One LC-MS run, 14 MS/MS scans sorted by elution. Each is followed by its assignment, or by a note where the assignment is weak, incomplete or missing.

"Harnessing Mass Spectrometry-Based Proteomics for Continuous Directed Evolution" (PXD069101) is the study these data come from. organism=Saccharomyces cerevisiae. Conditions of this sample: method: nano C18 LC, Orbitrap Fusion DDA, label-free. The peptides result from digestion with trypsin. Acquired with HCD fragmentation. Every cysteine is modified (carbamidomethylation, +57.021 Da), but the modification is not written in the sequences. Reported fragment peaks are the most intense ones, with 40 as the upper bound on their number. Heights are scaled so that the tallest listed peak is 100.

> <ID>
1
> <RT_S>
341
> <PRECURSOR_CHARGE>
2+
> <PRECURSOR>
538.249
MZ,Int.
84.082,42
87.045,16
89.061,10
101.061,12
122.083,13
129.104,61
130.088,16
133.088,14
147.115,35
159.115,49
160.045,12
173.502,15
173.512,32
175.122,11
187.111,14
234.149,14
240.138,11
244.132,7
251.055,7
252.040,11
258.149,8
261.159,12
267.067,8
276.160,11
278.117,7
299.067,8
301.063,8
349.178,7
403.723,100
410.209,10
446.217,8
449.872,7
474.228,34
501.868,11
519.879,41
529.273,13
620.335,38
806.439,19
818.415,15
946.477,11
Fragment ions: no ion series assigned
Peptide matches: unidentified

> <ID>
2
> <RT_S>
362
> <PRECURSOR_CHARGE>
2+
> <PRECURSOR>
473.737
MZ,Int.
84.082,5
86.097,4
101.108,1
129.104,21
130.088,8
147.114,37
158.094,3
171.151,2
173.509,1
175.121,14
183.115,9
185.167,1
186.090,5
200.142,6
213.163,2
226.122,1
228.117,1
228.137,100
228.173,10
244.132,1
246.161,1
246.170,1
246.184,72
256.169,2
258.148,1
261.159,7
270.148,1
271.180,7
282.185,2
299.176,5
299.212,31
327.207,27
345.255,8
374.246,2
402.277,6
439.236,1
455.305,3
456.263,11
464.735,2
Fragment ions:
| m/z | ion |
|---|---|
| 147.114 | y1 +K |
| 129.104 | y1-H2O |
| 130.088 | y1-NH3 |
| 258.148 | y2-H2O |
| 464.735 | p-H2O 2+ |
| 84.082 | Imm-K-NH3 |
| 101.108 | Imm-K |
Peptide matches: {"QSNNQVEK": 0.60}

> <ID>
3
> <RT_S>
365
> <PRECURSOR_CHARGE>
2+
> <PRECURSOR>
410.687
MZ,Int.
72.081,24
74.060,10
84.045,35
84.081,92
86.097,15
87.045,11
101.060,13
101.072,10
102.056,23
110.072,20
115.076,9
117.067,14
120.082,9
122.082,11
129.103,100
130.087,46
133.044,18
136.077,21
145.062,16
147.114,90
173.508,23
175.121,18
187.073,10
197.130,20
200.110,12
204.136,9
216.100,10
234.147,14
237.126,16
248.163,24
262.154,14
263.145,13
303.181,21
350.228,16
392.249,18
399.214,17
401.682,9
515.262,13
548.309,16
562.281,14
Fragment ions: no ion series assigned
Peptide matches: no peptide assigned

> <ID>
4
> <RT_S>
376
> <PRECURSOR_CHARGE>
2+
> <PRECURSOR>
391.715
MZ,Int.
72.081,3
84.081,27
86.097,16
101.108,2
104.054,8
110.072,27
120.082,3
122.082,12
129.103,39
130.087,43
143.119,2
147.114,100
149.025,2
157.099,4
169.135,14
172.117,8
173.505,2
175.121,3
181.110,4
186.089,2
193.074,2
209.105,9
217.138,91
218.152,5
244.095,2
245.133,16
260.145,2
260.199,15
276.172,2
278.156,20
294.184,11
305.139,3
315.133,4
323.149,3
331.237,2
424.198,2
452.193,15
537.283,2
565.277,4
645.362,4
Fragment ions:
| m/z | ion |
|---|---|
| 147.114 | y1 +K |
| 218.152 | y2 +A |
| 331.237 | y3 +L |
| 645.362 | y6 +ANE |
| 209.105 | b2 +HA |
| 323.149 | b3 +N |
| 452.193 | b4 +E |
| 565.277 | b5 +L |
| 129.103 | y1-H2O |
| 130.087 | y1-NH3 |
| 305.139 | b3-H2O |
| 181.110 | a2 |
| 424.198 | a4 |
| 537.283 | a5 |
| 186.089 | int. AN |
| 244.095 | int. NE |
| 315.133 | int. ANE |
| 84.081 | Imm-K-NH3 |
| 86.097 | Imm-L/I |
| 101.108 | Imm-K |
| 110.072 | Imm-H |
Peptide matches: {"HANELAK": 0.99}
Modified residues: none
Monoisotopic mass: 781.4083 Da
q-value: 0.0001

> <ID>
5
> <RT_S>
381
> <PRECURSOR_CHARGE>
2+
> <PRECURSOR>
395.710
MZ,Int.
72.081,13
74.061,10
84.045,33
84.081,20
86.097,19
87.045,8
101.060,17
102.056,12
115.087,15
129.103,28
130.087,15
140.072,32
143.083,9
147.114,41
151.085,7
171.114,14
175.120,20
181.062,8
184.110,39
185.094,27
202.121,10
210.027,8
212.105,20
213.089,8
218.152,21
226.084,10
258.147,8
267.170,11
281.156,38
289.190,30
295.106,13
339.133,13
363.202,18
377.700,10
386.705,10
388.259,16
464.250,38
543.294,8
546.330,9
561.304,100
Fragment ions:
| m/z | ion |
|---|---|
| 175.120 | y1 +R |
| 363.202 | y3 +ST |
| 464.250 | y4 +T |
| 561.304 | y5 +P |
| 281.156 | y5 2+ |
| 543.294 | y5-H2O |
| 212.105 | b2-H2O |
| 213.089 | b2-NH3 |
| 202.121 | a2 |
| 386.705 | p-H2O 2+ |
| 74.061 | Imm-T |
| 84.045 | Imm-Q-NH3 |
Peptide matches: {"QTPTSTR": 0.99}
Modified residues: none
Monoisotopic mass: 789.3981 Da
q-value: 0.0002

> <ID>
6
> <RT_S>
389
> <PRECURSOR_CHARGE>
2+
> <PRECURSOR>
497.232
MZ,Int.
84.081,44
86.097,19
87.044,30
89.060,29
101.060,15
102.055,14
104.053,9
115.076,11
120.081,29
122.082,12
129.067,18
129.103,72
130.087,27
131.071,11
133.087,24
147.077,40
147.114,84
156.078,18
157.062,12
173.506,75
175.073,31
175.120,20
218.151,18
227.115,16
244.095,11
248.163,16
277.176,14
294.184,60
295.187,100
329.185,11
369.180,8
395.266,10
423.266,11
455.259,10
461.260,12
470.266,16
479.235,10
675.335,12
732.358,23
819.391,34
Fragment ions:
| m/z | ion |
|---|---|
| 147.114 | y1 +K |
| 218.151 | y2 +A |
| 675.335 | y6 |
| 732.358 | y7 +G |
| 819.391 | y8 +S |
| 175.073 | b2 +SS |
| 129.103 | y1-H2O |
| 130.087 | y1-NH3 |
| 329.185 | y3-H2O |
| 157.062 | b2-H2O |
| 244.095 | b3-H2O |
| 147.077 | a2 |
| 84.081 | Imm-K-NH3 |
| 102.055 | Imm-E |
Peptide matches: {"SSSGNDVEAK": 0.99}
Modified residues: none
Monoisotopic mass: 992.4411 Da
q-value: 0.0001

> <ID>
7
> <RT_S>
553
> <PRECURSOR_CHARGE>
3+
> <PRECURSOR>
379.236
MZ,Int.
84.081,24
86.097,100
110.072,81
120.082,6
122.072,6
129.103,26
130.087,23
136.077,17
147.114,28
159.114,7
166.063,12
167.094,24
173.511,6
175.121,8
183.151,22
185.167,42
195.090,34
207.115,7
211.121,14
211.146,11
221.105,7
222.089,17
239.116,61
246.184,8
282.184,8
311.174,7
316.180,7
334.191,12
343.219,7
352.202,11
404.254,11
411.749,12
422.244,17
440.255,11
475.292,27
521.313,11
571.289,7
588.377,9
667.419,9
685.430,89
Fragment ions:
| m/z | ion |
|---|---|
| 147.114 | y1 +K |
| 246.184 | y2 +V |
| 404.254 | y4 +GT |
| 475.292 | y5 +A |
| 588.377 | y6 +I |
| 685.430 | y7 +P |
| 343.219 | y7 2+ |
| 411.749 | y8 2+ +H |
| 129.103 | y1-H2O |
| 130.087 | y1-NH3 |
| 667.419 | y7-H2O |
| 185.167 | a2 |
| 183.151 | int. PI-CO |
| 211.121 | int. TH-CO |
| 211.146 | int. PI |
| 221.105 | int. TH-H2O |
| 239.116 | int. TH |
| 282.184 | int. PIA |
| 334.191 | int. ITH-H2O |
| 352.202 | int. ITH |
| 440.255 | int. PIAGT |
| 84.081 | Imm-K-NH3 |
| 86.097 | Imm-L/I |
| 110.072 | Imm-H |
Peptide matches: {"VITHPIAGTVK": 0.99}
Modified residues: none
Monoisotopic mass: 1134.6761 Da
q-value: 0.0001

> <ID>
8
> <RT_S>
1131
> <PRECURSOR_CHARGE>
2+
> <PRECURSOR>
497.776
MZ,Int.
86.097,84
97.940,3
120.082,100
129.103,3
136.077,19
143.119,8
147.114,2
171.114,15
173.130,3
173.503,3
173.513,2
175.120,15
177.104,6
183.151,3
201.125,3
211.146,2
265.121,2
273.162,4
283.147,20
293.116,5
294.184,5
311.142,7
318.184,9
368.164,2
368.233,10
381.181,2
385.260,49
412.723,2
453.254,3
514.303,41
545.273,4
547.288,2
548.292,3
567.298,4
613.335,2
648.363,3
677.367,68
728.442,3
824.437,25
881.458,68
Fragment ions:
| m/z | ion |
|---|---|
| 175.120 | y1 +R |
| 385.260 | y3 +PI |
| 514.303 | y4 +E |
| 677.367 | y5 +Y |
| 824.437 | y6 +F |
| 412.723 | y6 2+ |
| 881.458 | y7 +G |
| 171.114 | b2 +LG |
| 318.184 | b3 +F |
| 368.233 | y3-NH3 |
| 143.119 | a2 |
| 183.151 | int. PI-CO |
| 211.146 | int. PI |
| 265.121 | int. YE-CO |
| 283.147 | int. FY-CO |
| 293.116 | int. YE |
| 311.142 | int. FY |
| 368.164 | int. GFY |
| 86.097 | Imm-L/I |
| 120.082 | Imm-F |
| 136.077 | Imm-Y |
Peptide matches: {"LGFYEPIR": 0.99}
Modified residues: none
Monoisotopic mass: 993.5284 Da
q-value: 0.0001

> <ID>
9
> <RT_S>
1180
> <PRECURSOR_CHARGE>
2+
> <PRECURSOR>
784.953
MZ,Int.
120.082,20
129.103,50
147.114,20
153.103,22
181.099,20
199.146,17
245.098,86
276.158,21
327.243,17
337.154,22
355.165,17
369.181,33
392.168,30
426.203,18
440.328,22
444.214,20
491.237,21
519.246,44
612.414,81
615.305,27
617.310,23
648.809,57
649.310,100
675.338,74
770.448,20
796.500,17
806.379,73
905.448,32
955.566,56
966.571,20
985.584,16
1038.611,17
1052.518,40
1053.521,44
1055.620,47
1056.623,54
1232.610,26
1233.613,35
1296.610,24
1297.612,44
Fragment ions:
| m/z | ion |
|---|---|
| 147.114 | y1 +K |
| 770.448 | y8 |
| 129.103 | y1-H2O |
Peptide matches: {"KLEDLVTPAGAVDLK": 0.60}

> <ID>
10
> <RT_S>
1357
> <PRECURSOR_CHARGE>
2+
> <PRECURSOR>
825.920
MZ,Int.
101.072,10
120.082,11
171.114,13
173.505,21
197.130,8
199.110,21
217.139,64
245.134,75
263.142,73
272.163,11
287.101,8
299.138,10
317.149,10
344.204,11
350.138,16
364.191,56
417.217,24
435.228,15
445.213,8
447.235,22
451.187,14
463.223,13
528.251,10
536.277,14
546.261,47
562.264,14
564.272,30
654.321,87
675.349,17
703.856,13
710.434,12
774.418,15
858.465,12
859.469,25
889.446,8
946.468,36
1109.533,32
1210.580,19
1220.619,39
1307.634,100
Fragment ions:
| m/z | ion |
|---|---|
| 447.235 | y4 |
| 562.264 | y5 +D |
| 675.349 | y6 +L |
| 774.418 | y7 +V |
| 889.446 | y8 +D |
| 946.468 | y9 +G |
| 1109.533 | y10 +Y |
| 1210.580 | y11 +T |
| 1307.634 | y12 +P |
| 654.321 | y12 2+ |
| 703.856 | y13 2+ +V |
| 245.134 | b2 +MI |
| 344.204 | b3 +V |
| 546.261 | y10-H2O 2+ |
| 217.139 | a2 |
| 171.114 | int. PT-CO |
| 197.130 | int. VP |
| 199.110 | int. PT |
Peptide matches: {"MIVPTYGDVLDASNR": 0.99}
Modified residues: none
Monoisotopic mass: 1649.8083 Da
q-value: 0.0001

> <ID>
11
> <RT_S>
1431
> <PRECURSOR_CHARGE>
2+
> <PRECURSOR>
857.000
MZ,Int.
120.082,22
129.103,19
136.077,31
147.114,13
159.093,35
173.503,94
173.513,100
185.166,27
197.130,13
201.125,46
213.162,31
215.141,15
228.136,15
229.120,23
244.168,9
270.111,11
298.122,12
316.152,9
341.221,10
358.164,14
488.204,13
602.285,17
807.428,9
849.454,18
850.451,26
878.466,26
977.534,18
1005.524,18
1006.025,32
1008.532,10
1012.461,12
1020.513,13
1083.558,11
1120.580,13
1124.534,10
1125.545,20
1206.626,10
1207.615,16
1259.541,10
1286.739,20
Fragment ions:
| m/z | ion |
|---|---|
| 147.114 | y1 +K |
| 807.428 | y9 |
| 878.466 | y10 +A |
| 977.534 | y11 +V |
| 1286.739 | y14 +PVL |
| 213.162 | b2 +LV |
| 129.103 | y1-H2O |
| 185.166 | a2 |
Peptide matches: {"LVVDPVLVATSGSSLAGK": 0.90}
Modified residues: none
Monoisotopic mass: 1711.9720 Da
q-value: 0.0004

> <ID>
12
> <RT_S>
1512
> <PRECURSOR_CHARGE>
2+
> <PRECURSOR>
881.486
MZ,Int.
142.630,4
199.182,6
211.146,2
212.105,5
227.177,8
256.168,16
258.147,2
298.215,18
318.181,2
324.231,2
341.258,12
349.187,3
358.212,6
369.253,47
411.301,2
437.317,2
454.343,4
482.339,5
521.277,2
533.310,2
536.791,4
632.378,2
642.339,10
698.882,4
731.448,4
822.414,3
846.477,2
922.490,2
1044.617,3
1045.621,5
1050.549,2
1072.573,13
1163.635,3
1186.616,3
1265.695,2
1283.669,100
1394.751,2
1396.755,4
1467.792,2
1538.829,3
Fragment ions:
| m/z | ion |
|---|---|
| 318.181 | y3 +GNK |
| 822.414 | y7 |
| 258.147 | b3 +SLG |
Peptide matches: {"SLGASALLQVYNQVGNK": 0.60}

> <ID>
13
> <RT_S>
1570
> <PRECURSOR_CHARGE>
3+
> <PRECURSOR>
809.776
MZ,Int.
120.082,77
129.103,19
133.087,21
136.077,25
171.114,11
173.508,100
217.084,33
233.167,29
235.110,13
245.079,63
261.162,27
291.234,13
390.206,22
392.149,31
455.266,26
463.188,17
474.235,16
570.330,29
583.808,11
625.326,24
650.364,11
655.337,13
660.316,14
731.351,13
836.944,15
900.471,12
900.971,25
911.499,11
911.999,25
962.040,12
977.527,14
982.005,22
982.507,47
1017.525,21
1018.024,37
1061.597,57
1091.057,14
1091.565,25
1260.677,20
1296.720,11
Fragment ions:
| m/z | ion |
|---|---|
| 1061.597 | y9 |
| 962.040 | y17 2+ |
| 583.808 | b10 2+ |
| 129.103 | y1-H2O |
| 625.326 | b11-H2O 2+ |
| 235.110 | a2 |
| 120.082 | Imm-F |
Peptide matches: {"DFNKPVTHINTVPIESLDFLK": 0.60}

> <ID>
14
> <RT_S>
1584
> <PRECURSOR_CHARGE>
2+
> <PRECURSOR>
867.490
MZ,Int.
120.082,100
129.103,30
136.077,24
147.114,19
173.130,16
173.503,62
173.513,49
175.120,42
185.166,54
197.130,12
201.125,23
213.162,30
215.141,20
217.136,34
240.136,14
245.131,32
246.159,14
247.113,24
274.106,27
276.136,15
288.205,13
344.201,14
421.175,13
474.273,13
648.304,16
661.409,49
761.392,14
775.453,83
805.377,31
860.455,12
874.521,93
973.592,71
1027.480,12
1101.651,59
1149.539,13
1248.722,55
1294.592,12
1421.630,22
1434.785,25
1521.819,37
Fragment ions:
| m/z | ion |
|---|---|
| 175.120 | y1 +R |
| 288.205 | y2 +L |
| 661.409 | y5 +PYL |
| 775.453 | y6 +N |
| 874.521 | y7 +V |
| 973.592 | y8 +V |
| 1101.651 | y9 +Q |
| 1248.722 | y10 +F |
| 1434.785 | y12 +GE |
| 1521.819 | y13 +S |
| 213.162 | b2 +VL |
| 761.392 | b7 |
| 860.455 | b8 +V |
| 185.166 | a2 |
| 173.130 | int. LS-CO |
| 201.125 | int. LS |
| 274.106 | int. SGE |
| 276.136 | int. FQ |
| 421.175 | int. SGEF |
| 474.273 | int. FQVV |
| 120.082 | Imm-F |
| 136.077 | Imm-Y |
Peptide matches: {"VLSGEFQVVNPYLLR": 0.99}
Modified residues: none
Monoisotopic mass: 1732.9512 Da
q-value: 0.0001